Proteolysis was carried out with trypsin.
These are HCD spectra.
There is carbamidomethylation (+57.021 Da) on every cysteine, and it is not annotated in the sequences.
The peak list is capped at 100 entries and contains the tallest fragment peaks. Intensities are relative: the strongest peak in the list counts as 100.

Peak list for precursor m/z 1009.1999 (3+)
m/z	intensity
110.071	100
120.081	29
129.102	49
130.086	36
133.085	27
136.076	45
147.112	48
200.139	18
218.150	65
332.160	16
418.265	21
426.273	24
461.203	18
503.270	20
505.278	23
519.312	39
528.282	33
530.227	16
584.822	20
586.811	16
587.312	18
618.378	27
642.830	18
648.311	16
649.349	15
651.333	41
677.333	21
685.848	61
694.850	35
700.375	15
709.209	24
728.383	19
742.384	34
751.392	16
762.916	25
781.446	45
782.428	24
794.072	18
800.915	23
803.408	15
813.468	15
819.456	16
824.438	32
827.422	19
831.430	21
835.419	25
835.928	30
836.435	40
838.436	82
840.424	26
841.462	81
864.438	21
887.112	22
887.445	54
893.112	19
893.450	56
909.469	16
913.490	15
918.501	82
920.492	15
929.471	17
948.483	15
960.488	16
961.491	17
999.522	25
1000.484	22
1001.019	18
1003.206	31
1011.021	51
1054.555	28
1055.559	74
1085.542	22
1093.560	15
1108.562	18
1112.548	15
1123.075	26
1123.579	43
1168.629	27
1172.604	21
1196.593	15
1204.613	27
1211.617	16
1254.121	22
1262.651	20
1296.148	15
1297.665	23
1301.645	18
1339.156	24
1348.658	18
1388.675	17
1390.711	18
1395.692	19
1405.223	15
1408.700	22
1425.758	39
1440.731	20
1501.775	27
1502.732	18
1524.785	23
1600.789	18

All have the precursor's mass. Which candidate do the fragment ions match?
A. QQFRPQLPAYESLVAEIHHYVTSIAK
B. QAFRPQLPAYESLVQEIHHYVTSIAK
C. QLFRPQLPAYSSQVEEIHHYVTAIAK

QAFRPQLPAYESLVQEIHHYVTSIAK (B).

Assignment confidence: confident
Identified fragments: immonium H (110.071); immonium F (120.081); y1-H2O+ (129.102); y1-NH3+ (130.086); immonium Y (136.076); y1+ (147.112); y2-H2O+ (200.139); y2+ (218.150); PAY internal (332.160); y4+ (418.265); PAYE internal (461.203); b4+ (503.270); b9++ (505.278); y5+ (519.312); y9++ (528.282); y10++ (584.822); b10++ (586.811); b10++ M+1 (587.312); y6+ (618.378); b11-NH3++ (642.830); y11++ (649.349); b11++ (651.333); b12-H2O++ (685.848); b12++ (694.850); b6+ (728.383); b13-H2O++ (742.384); b13++ (751.392); y13++ (762.916); y7+ (781.446); b14++ (800.915); a7+ (813.468); y14++ (819.456); b7-NH3+ (824.438); b7+ (841.462); y8+ (918.501); b8-H2O+ (920.492); b16++ (929.471); prec-H2O+++ (1003.206); b18++ (1054.555); y9+ (1055.559); b19++ (1123.075); b19++ M+1 (1123.579); y10+ (1168.629); b10+ (1172.604); b20++ (1204.613); b21++ (1254.121); b22-NH3++ (1296.148); y11+ (1297.665); b11+ (1301.645); b23-H2O++ (1339.156); b12+ (1388.675); y24-NH3++ (1405.223); y12-NH3+ (1408.700); y12+ (1425.758); y25-NH3++ (1440.731); b13+ (1501.775)